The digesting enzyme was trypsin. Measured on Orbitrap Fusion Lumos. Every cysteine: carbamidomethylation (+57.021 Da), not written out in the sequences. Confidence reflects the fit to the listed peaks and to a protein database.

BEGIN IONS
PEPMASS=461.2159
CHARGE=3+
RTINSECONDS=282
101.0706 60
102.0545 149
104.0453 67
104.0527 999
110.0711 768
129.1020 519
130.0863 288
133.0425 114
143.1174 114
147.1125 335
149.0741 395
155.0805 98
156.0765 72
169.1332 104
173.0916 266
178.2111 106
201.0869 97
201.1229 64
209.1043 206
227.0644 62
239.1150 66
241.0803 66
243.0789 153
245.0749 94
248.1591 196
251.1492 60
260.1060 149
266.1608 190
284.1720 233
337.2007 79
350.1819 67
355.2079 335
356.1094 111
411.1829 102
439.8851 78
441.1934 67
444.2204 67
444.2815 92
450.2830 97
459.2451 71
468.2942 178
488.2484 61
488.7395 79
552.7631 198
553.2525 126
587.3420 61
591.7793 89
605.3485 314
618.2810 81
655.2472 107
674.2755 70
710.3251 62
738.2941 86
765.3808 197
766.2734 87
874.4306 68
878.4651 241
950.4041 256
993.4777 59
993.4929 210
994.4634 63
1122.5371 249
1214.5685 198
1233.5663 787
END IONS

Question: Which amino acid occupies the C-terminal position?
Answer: Lysine (K)

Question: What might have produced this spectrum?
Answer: MQEDLCHIAHK
How sure: very strong, 99%

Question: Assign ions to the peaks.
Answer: 101.07 -> immonium Q, 102.05 -> immonium E, 104.05 -> immonium M, 110.07 -> immonium H, 129.10 -> y1-H2O, 130.09 -> y1-NH3, 133.04 -> immonium C(cam), 147.11 -> y1, 209.10 -> int. AH, 227.06 -> int. ED-H2O, 243.08 -> b2-NH3, 245.07 -> int. ED, 251.15 -> int. HI, 260.11 -> b2, 266.16 -> y2-H2O, 284.17 -> y2, 337.20 -> y3-H2O, 355.21 -> y3, 411.18 -> int. LCH, 450.28 -> y4-H2O, 459.25 -> int. HIAH, 468.29 -> y4, 488.25 -> y8-H2O^2+, 488.74 -> y8-NH3^2+, 552.76 -> y9-H2O^2+, 553.25 -> y9-NH3^2+, 605.35 -> y5, 765.38 -> y6, 878.47 -> y7, 993.49 -> y8, 1122.54 -> y9, 1233.57 -> y10-NH3

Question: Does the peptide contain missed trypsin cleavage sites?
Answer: Count: 0.